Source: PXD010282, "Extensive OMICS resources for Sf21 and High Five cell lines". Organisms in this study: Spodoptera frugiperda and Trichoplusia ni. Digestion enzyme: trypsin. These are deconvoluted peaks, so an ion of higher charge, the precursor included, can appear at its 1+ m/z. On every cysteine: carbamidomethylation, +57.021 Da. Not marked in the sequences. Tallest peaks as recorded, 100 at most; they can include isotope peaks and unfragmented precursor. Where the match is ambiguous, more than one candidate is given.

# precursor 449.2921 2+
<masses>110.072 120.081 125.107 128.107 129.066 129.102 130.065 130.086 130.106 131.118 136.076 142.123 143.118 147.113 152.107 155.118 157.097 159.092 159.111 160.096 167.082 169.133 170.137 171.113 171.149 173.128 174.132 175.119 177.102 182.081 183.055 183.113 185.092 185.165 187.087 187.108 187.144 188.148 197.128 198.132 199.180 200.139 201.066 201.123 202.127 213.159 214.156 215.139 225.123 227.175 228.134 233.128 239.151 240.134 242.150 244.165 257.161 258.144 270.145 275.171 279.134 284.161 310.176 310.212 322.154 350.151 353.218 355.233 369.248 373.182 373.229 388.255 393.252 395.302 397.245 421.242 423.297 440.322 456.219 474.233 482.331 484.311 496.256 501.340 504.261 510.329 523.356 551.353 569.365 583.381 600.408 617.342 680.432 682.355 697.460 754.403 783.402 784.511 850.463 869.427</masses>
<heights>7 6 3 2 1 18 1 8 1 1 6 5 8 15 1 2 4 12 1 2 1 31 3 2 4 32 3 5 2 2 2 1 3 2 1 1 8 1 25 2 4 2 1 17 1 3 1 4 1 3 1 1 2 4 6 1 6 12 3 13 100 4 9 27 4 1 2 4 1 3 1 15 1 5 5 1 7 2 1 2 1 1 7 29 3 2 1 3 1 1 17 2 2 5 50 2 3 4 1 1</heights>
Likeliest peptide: ISPVLLQK - 99%
Formula: C42H76N10O11; Calculated mass: 896.5695 Da; Intensity explained: 46%; Bond coverage: 6 of 7; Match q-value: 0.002; Observed mass: 896.570 Da; Stretches of unproven order: I1-S2
Assigned peaks: 129.102 is y1-H2O | 130.086 is y1-NH3 | 130.106 is y1-H2O isotope | 147.113 is y1 | 173.128 is a2 | 174.132 is a2 isotope | 183.113 is b2-H2O | 201.123 is b2 | 202.127 is b2 isotope | 257.161 is y2-H2O | 258.144 is y2-NH3 | 275.171 is y2 | 284.161 is internal SPV | 310.212 is internal PVL | 355.233 is internal LLQ | 369.248 is a4 | 388.255 is y3 | 397.245 is b4 | 423.297 is internal PVLL | 482.331 is a5 | 484.311 is y4-NH3 | 501.340 is y4 | 510.329 is b5 | 551.353 is internal PVLLQ | 583.381 is y5-NH3 | 600.408 is y5 | 680.432 is y6-NH3 | 697.460 is y6